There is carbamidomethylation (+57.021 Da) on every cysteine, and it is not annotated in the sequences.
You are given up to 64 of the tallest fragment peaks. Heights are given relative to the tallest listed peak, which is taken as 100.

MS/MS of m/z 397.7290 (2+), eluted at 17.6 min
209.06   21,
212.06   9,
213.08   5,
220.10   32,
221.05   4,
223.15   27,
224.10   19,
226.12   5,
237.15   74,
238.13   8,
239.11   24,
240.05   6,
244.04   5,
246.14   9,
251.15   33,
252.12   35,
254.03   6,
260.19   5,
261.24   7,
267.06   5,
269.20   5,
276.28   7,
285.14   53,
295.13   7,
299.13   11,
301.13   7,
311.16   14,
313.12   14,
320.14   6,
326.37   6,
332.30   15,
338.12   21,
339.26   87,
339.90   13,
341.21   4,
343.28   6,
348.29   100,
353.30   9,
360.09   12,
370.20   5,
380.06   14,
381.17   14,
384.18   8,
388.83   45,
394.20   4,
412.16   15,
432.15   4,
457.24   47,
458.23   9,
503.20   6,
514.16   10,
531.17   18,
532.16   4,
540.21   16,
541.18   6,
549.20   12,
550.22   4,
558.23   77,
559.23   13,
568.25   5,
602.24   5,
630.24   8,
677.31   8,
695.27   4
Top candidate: VHTPNVK - 98%
PTMs: none
Calculated monoisotopic mass: 793.4446 Da
Mass error: -1.5 ppm
Explained intensity: 45%
Bond coverage: 5 of 6
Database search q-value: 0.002
Organism: Bacillus subtilis
Order taken from the database: V6-K7
Annotated peaks: 246.14 y2; 360.09 y3; 457.24 y4; 558.23 y5; 695.27 y6; 348.29 y6²⁺; 237.15 b2; 338.12 b3; 549.20 b5; 677.31 y6-H2O; 320.14 b3-H2O; 531.17 b5-H2O; 630.24 b6-H2O; 209.06 a2; 388.83 prec-H2O²⁺; 458.23 y4 iso1; 550.22 b5 iso1; 559.23 y5 iso1

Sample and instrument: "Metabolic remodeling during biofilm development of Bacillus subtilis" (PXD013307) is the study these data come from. The biological source of the sample is Bacillus subtilis subsp. subtilis NCIB 3610 = ATCC 6051 = DSM 10. Time-resolved study of metabolic remodeling during pellicle biofilm development in Bacillus subtilis, combining metabolomics, transcriptomics and proteomics. Biofilm cells were sampled at time points from 8 to 32 hours of growth; these runs are proteomic analyses of late biofilm time points. Cell pellets lysed in 6 M guanidine HCl with heating, methanol precipitation, reduction/alkylation (TCEP/CAA) in urea, overnight trypsin digestion, Strata-X desalting; peptides analysed by nanoLC-MS/MS on Orbitrap instruments. Experimental condition: strain: NCIB 3610; material: pellicle biofilm cells; time: 28 h. Proteolytic enzyme: trypsin. Which fragmentation method? HCD. The fragment scans are low resolution (about ±0.5 m/z).